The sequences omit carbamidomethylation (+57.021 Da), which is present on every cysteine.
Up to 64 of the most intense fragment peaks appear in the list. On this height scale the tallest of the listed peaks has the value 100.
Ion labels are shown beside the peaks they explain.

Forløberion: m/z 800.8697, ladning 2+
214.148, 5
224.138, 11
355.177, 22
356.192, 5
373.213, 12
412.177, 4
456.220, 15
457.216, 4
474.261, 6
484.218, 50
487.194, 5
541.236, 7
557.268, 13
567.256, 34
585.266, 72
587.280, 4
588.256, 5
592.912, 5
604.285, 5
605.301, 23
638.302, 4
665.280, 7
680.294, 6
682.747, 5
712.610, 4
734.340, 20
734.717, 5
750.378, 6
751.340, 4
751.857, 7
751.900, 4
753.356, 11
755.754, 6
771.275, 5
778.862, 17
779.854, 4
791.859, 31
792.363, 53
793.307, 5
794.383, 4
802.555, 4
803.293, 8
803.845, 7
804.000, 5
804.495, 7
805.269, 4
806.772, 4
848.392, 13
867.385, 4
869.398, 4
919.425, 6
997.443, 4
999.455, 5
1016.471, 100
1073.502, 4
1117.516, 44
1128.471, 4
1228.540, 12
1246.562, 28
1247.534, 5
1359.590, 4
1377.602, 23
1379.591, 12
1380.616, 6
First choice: none found
Precursor neutral mass: 1599.725 Da

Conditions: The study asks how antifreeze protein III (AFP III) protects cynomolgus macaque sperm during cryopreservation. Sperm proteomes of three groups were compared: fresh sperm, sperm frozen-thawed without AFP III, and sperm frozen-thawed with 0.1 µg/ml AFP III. Sample details: organism: Macaca fascicularis; material: sperm. Proteolytic enzyme: trypsin. The peptides were measured on timsTOF Pro.